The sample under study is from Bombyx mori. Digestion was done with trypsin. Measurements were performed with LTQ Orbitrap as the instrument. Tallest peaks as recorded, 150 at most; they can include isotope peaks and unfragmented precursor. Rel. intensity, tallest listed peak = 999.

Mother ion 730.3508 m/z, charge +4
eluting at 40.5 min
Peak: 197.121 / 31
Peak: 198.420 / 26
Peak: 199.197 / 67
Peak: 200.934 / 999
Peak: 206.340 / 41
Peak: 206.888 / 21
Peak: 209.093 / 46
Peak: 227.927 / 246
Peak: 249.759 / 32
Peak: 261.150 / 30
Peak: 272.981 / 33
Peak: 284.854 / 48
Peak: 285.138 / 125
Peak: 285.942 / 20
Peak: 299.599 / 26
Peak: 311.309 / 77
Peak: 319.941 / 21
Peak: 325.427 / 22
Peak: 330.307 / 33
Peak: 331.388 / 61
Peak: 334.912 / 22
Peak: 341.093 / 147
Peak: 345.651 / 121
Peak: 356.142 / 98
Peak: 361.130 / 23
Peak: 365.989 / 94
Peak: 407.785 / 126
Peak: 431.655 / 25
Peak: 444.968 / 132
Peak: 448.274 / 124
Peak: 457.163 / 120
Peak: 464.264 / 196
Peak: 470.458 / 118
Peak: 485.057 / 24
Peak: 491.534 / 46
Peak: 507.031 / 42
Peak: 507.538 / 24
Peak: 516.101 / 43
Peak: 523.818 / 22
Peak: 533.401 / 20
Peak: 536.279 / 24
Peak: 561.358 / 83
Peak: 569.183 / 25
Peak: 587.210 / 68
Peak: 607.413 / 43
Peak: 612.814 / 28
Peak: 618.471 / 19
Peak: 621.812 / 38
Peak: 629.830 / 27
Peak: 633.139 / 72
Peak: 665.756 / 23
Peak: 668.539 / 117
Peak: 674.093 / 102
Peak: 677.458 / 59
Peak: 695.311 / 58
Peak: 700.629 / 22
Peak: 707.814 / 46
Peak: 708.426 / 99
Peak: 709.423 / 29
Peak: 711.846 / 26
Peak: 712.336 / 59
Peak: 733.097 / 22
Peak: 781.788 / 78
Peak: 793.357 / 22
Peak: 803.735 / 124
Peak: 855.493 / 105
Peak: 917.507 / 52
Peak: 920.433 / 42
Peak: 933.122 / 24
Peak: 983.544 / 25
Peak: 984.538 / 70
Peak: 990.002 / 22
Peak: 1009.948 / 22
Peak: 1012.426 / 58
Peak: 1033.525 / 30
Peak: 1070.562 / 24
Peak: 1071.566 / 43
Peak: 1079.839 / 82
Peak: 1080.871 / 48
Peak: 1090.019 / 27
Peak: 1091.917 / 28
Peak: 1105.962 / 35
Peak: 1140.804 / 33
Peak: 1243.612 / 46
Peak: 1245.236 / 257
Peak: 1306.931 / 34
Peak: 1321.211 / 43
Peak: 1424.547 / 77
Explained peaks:
448.274	y4
561.358	y5 +I
708.426	y6 +F
855.493	y7 +F
984.538	y8 +Q[+0.9840]
1071.566	y9 +S
621.812	y11++ +NG
612.814	y11-H2O++
709.423	y6 13C
Peptide: HYGAGWLSM[+15.9949]ANAGKDTNGSQ[+0.9840]FFITTVK
Posterior probability: 60%
Lower-ranked matches: HYGAGWLSM[+15.9949]ANAGKDTN[+0.9840]GSQFFITTVK 15%; HYGAGWLSM[+15.9949]ANAGKDTNGSQFFITTVK isolated at M+1 10%; something else 15%
Neutral mass: 2917.374 Da